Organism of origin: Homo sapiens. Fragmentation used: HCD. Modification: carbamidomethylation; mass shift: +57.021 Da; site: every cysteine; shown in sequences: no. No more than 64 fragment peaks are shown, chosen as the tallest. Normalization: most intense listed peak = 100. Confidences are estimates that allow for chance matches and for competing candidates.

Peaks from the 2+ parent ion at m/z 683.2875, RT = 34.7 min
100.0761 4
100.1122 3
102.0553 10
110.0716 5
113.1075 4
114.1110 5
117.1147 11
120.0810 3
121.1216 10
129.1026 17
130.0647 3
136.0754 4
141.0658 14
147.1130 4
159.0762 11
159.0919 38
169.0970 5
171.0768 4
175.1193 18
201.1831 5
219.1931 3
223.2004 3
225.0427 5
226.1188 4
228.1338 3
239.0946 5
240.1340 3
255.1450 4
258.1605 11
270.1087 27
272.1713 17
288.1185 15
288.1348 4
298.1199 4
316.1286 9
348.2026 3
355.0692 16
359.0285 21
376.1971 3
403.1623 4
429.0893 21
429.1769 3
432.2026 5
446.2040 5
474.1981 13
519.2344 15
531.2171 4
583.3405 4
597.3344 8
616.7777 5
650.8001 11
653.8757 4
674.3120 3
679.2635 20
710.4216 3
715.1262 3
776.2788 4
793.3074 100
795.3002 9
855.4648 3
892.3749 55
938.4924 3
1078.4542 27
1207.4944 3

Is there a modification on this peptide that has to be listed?
No reportable modification.

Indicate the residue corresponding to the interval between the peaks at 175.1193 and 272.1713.
Delta = 97.0520; match: proline (P) (residue mass 97.0528).

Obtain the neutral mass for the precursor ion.
1364.560 Da, found by subtracting 1.00728 from the m/z and multiplying the difference by 2.

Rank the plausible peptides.
ASEWVNCSCPR
Estimated confidence: firm

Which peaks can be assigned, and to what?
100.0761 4 unknown
100.1122 3 unknown
102.0553 10 immonium E
110.0716 5 unknown
113.1075 4 unknown
114.1110 5 unknown
117.1147 11 unknown
120.0810 3 unknown
121.1216 10 unknown
129.1026 17 unknown
130.0647 3 unknown
136.0754 4 unknown
141.0658 14 b2-H2O
147.1130 4 unknown
159.0762 11 b2
159.0919 38 immonium W
169.0970 5 unknown
171.0768 4 unknown
175.1193 18 y1
201.1831 5 unknown
219.1931 3 unknown
223.2004 3 unknown
225.0427 5 unknown
226.1188 4 unknown
228.1338 3 unknown
239.0946 5 unknown
240.1340 3 unknown
255.1450 4 y2-NH3
258.1605 11 unknown
270.1087 27 b3-H2O
272.1713 17 y2
288.1185 15 b3
288.1348 4 internal EW-CO
298.1199 4 internal EW-H2O
316.1286 9 internal EW
348.2026 3 unknown
355.0692 16 unknown
359.0285 21 unknown
376.1971 3 unknown
403.1623 4 internal SEW
429.0893 21 unknown
429.1769 3 unknown
432.2026 5 y3
446.2040 5 a4
474.1981 13 b4
519.2344 15 y4
531.2171 4 y8-NH3++
583.3405 4 unknown
597.3344 8 unknown
616.7777 5 unknown
650.8001 11 unknown
653.8757 4 unknown
674.3120 3 unknown
679.2635 20 y5
710.4216 3 unknown
715.1262 3 unknown
776.2788 4 y6-NH3
793.3074 100 y6
795.3002 9 unknown
855.4648 3 unknown
892.3749 55 y7
938.4924 3 unknown
1078.4542 27 y8
1207.4944 3 y9